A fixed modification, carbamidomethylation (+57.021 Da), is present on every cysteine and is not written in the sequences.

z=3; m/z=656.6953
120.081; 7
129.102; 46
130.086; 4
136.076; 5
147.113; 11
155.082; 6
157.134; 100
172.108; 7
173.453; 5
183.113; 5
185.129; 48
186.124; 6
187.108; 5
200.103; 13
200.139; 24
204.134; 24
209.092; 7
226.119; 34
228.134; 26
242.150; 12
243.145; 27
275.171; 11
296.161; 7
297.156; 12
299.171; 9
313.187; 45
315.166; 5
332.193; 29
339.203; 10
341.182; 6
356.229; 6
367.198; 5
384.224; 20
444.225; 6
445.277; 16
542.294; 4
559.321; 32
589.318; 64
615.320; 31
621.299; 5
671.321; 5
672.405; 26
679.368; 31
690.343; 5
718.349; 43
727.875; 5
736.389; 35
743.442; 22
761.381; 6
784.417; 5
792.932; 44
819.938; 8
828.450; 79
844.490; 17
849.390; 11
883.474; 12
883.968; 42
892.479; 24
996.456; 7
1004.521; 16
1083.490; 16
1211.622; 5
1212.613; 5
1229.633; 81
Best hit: ALQALNKPQCTAINLGAGK
Est. probability: 99%
Formula: C84H146N26O26S
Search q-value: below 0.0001
Source protein: UDP-glucose 4-epimerase (galE, A0AA86DYZ4)
Protein's organism: Sulfurospirillum multivorans
Neutral mass: 1967.064 Da
Residues the ladder does not order: A1-L2, P8-Q9
Fragment annotation:
* 157.134 = a2
* 1229.633 = y12
* 828.450 = y16^2+
* 185.129 = b2
* 129.102 = y1-H2O
* 313.187 = b3
* 792.932 = y15^2+
* 883.968 = y17-NH3^2+
* 736.389 = y14^2+
* 226.119 = internal PQ
* 559.321 = y6
* 679.368 = y13^2+
* 615.320 = y12^2+
* 332.193 = y4
* 243.145 = internal NK
* 228.134 = internal LN
* 672.405 = y7
* 892.479 = y17^2+
* 200.139 = internal LN-CO
* 204.134 = y2
* 743.442 = y8
* 384.224 = b4
* 844.490 = y9
* 1004.521 = y10
* 445.277 = y5
* 200.103 = internal QA
* 242.150 = internal LQ
* 883.474 = y17-H2O^2+
* 275.171 = y3
* 147.113 = y1
* 299.171 = internal ALN
* 819.938 = y16-NH3^2+
* 296.161 = b3-NH3
* 172.108 = internal QA-CO
* 356.229 = a4
* 186.124 = y2-H2O
* 727.875 = y14-NH3^2+
* 1212.613 = y12-NH3
* 1211.622 = y12-H2O
* 671.321 = internal PQCTAI
* 187.108 = y2-NH3
* 367.198 = b4-NH3
* 315.166 = y4-NH3
* 784.417 = y15-NH3^2+
* 130.086 = y1-NH3
* 542.294 = y6-NH3

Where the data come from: Species in the dataset: Sulfurospirillum multivorans and Sulfurospirillum cavolei NBRC 109482. Sample conditions: material: cells; extract: crude extract, short SDS gel cleanup. Digestion: trypsin. Fragmentation by HCD; spectra measured on Orbitrap Fusion.